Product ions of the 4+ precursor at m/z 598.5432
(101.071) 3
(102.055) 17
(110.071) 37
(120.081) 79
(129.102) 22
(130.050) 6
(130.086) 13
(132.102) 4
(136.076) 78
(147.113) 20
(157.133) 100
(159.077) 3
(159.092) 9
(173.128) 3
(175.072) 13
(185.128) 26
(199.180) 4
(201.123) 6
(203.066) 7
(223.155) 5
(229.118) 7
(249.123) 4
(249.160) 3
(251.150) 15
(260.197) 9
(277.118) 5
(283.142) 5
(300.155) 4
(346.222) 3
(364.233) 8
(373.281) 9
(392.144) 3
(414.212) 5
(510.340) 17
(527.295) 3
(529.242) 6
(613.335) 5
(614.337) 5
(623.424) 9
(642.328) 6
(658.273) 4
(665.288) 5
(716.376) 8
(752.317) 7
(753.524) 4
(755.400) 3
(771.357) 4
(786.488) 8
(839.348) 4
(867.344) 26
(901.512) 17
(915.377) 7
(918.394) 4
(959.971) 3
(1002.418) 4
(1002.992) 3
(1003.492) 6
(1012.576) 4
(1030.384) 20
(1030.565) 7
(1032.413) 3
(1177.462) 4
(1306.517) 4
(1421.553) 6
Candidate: ALDSSYREEYFEDYLHLLK (firm)
Monoisotopic mass: 2390.1430 Da
Precursor error: +0.3 ppm
Protein: Factor interacting with poly(A) polymerase 1 (Fip1, Q9VN31)
Organism: Drosophila melanogaster
Stretches of unproven order: A1-L2, S5-F11
Assignments:
- immonium E, 102.055
- immonium H, 110.071
- immonium F, 120.081
- y1-18, 129.102
- y1-17, 130.086
- immonium Y, 136.076
- y1, 147.113
- a2, 157.133
- int. SS, 175.072
- b2, 185.128
- int. LD-28, 201.123
- int. DS, 203.066
- int. LH-28, 223.155
- int. LD, 229.118
- int. FE-28, 249.123
- int. LH, 251.150
- y2, 260.197
- int. FE, 277.118
- b3, 300.155
- int. LHL, 364.233
- y3, 373.281
- int. FED, 392.144
- int. YLH, 414.212
- y4, 510.340
- int. YLHL, 527.295
- int. DYLH, 529.242
- y5, 623.424
- y6, 786.488
- y7, 901.512
- y15^2, 1002.992
- y15^2+i, 1003.492
- y8, 1030.565

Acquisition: Sample species: Drosophila melanogaster. Peptides were produced with trypsin as the protease. Run on Q Exactive, fragmented with HCD.